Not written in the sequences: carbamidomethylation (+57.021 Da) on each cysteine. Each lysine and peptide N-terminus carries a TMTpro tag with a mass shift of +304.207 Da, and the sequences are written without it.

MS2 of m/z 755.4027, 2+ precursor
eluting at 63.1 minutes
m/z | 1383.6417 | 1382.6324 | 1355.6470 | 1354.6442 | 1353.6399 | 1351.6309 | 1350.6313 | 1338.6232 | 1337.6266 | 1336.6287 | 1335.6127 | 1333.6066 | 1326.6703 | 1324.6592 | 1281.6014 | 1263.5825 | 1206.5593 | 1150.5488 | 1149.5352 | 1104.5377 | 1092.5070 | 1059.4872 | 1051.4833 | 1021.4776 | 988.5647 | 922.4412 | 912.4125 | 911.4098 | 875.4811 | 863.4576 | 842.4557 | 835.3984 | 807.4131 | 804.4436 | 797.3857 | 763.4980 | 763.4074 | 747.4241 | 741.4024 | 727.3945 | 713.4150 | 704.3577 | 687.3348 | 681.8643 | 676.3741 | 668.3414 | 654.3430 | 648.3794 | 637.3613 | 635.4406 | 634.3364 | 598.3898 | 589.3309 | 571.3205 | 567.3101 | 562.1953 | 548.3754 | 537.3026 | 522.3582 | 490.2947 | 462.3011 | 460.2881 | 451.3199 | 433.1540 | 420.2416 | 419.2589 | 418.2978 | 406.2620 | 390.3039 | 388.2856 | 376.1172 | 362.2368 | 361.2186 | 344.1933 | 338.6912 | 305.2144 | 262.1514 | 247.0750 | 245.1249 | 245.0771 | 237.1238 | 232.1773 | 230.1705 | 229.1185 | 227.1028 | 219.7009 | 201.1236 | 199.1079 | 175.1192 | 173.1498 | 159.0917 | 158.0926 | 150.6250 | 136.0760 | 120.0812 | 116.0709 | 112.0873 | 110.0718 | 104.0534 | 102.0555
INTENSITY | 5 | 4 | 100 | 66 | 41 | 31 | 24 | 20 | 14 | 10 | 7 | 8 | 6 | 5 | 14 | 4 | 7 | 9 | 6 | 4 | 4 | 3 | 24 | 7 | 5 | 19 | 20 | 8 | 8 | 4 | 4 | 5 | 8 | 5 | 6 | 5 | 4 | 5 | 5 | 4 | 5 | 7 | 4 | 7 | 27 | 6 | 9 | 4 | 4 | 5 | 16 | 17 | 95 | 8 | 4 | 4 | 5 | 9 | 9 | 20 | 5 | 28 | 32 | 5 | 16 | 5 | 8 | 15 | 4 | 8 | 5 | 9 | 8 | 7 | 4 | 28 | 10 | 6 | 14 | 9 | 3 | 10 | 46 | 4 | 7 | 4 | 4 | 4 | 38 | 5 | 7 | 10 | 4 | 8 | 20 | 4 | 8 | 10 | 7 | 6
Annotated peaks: 451.3199 -> y1+ +K; 598.3898 -> y2+ +F; 713.4150 -> y3+ +D; 842.4557 -> y4+ +E; 1104.5377 -> y6+ +MM; 406.2620 -> b1+ +T; 537.3026 -> b2+ +M; 668.3414 -> b3+ +M; 797.3857 -> b4+ +E; 912.4125 -> b5+ +D; 1059.4872 -> b6+ +F; 102.0555 -> immonium E; 104.0534 -> immonium M; 120.0812 -> immonium F; 305.2144 -> tag ion
Peptide: TMMEDFK
Confidence: 0.90
Monoisotopic mass: 1508.7864 Da
Error: +2.9 ppm
Bond coverage: 6 of 6
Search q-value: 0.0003
Measured neutral mass: 1508.791 Da
Residues the ladder does not order: none
Probable co-eluting peptide: GGAWMDEVVSR, charge 2, m/z 755.89; its peaks: 175.1192 -> y1+; 262.1514 -> y2+; 361.2186 -> y3+; 419.2589 -> b2+; 460.2881 -> y4+; 490.2947 -> b3+; 589.3309 -> y5+; 676.3741 -> b4+; 704.3577 -> y6+; 807.4131 -> b5+; 835.3984 -> y7+; 922.4412 -> b6+; 1021.4776 -> y8+; 1051.4833 -> b7+; 1092.5070 -> y9+; 1149.5352 -> y10+; 1150.5488 -> b8+

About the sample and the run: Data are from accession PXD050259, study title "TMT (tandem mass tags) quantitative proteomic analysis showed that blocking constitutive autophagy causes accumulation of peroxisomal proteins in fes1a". Source organism: Arabidopsis thaliana. The proteins had been digested by trypsin. The measurements used Q Exactive HF as the mass spectrometer and HCD for fragmentation.